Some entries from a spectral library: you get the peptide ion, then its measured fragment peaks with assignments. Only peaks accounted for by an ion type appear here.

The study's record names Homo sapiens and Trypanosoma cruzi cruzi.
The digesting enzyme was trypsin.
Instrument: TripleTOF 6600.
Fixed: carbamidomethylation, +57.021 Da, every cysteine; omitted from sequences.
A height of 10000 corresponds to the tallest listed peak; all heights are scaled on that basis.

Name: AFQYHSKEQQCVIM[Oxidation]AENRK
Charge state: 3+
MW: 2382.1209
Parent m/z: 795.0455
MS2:
120.082/1611 [immonium F]
129.100/2277 [y1-H2O]
136.073/1124 [immonium Y]
191.118/2595 [a2]
219.114/1640 [b2]
347.172/3891 [b3]
417.260/1621 [y3]
439.233/2754 [y7++]
546.299/1376 [y4]
617.339/3188 [y5]
619.293/1770 [a5]
647.299/2806 [b5]
734.322/1780 [b6]
764.375/3086 [y6]
789.374/2762 [precursor-NH3+++]
810.383/1747 [b13++]
813.456/4901 [y7-CH4SO]
860.401/1326 [y14-NH3++]
862.416/1778 [b7]
877.454/10000 [y7]
910.429/2425 [b15-H2O++]
976.522/2117 [y8]
1119.542/1134 [b9]
1136.548/6428 [y9]
1247.602/1740 [b10]
1264.594/1955 [y10]
1649.805/974 [y13]
1873.896/3627 [y15]
2036.960/2745 [y16]
$$$$
Probability correct: 99%

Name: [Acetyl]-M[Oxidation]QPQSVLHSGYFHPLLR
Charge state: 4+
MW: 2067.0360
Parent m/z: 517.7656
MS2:
101.070/1922 [immonium Q]
110.070/5442 [immonium H]
120.081/675 [immonium F]
162.057/614 [a1]
190.054/6963 [b1]
225.095/490 [HS internal]
226.116/369 [QP internal]
288.199/367 [y2]
318.200/367 [y5++]
383.225/445 [y6-NH3++]
401.286/367 [y3]
481.308/711 [y4-NH3]
498.336/10000 [y4]
536.300/421 [y9-H2O++]
605.318/197 [y10-NH3++]
635.392/3002 [y5]
662.356/551 [PQSVLH internal]
782.465/1292 [y6]
827.451/430 [y14++]
842.391/312 [b7]
945.537/393 [y7]
1002.547/2332 [y8]
1089.585/7476 [y9]
1209.605/121 [y10-NH3]
1226.629/3014 [y10]
1269.555/121 [b11-NH3]
1339.721/243 [y11]
1525.836/556 [y13]
1636.857/948 [y14-NH3]
1750.950/1463 [y15]
1860.991/3336 [y16-H2O]
$$$$
Probability correct: 99%

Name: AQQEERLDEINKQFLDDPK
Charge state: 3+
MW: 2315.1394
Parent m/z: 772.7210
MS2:
129.103/3750 [y1-H2O]
200.105/603 [b2]
226.156/651 [y2-H2O]
244.165/10000 [y2]
474.225/346 [y4]
734.378/1130 [y6]
742.347/474 [b6]
845.400/474 [y7-NH3]
862.421/777 [y7]
970.460/692 [b8]
1099.496/1813 [b9]
1104.561/1080 [y9]
1212.587/1652 [b10]
1298.642/260 [a11]
1326.628/1508 [b11]
1437.710/389 [b12-NH3]
1454.716/804 [b12]
1957.984/477 [b16]
2055.994/1598 [b17-NH3]
2072.983/3767 [b17]
2099.058/300 [y17-H2O]
2117.067/603 [y17]
$$$$
Probability correct: 99%